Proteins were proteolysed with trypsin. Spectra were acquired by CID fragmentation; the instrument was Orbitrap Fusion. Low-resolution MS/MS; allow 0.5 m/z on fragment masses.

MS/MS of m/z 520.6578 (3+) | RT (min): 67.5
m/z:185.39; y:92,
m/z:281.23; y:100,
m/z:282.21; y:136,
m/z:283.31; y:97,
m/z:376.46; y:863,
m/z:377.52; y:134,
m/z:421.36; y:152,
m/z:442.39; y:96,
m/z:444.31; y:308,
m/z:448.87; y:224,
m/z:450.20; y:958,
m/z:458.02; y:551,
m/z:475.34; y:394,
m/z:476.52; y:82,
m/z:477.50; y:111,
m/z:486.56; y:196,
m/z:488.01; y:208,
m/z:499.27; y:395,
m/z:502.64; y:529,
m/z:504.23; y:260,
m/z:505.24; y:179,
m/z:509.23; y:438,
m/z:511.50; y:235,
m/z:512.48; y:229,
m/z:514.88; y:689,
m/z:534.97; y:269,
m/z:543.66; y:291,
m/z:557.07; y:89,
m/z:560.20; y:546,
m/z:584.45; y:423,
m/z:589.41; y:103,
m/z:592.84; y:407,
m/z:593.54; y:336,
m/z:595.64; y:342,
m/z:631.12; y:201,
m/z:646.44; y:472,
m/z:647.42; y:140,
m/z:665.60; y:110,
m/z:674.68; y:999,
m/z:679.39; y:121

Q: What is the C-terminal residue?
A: That is lysine (K).

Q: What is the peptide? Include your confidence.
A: VLSAADK(+229.16)GNVK(+229.16) 99%

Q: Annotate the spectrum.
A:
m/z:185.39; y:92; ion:?,
m/z:281.23; y:100; ion:?,
m/z:282.21; y:136; ion:b_3-H2O,
m/z:283.31; y:97; ion:?,
m/z:376.46; y:863; ion:y_1,
m/z:377.52; y:134; ion:y_1 isotope,
m/z:421.36; y:152; ion:?,
m/z:442.39; y:96; ion:b_5,
m/z:444.31; y:308; ion:?,
m/z:448.87; y:224; ion:b_7-H2O^2,
m/z:450.20; y:958; ion:y_9^3,
m/z:458.02; y:551; ion:b_7^2,
m/z:475.34; y:394; ion:y_2,
m/z:476.52; y:82; ion:y_2 isotope,
m/z:477.50; y:111; ion:b_8-H2O^2,
m/z:486.56; y:196; ion:b_8^2,
m/z:488.01; y:208; ion:?,
m/z:499.27; y:395; ion:?,
m/z:502.64; y:529; ion:y_5^2,
m/z:504.23; y:260; ion:?,
m/z:505.24; y:179; ion:?,
m/z:509.23; y:438; ion:?,
m/z:511.50; y:235; ion:?,
m/z:512.48; y:229; ion:?,
m/z:514.88; y:689; ion:p-H2O^3,
m/z:534.97; y:269; ion:?,
m/z:543.66; y:291; ion:b_9^2,
m/z:557.07; y:89; ion:?,
m/z:560.20; y:546; ion:y_6^2,
m/z:584.45; y:423; ion:?,
m/z:589.41; y:103; ion:y_3,
m/z:592.84; y:407; ion:b_10^2,
m/z:593.54; y:336; ion:?,
m/z:595.64; y:342; ion:y_7^2,
m/z:631.12; y:201; ion:y_8^2,
m/z:646.44; y:472; ion:y_4,
m/z:647.42; y:140; ion:y_4 isotope,
m/z:665.60; y:110; ion:?,
m/z:674.68; y:999; ion:y_9^2,
m/z:679.39; y:121; ion:?

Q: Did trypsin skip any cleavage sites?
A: Missed cleavages: 1; C-terminal to K7.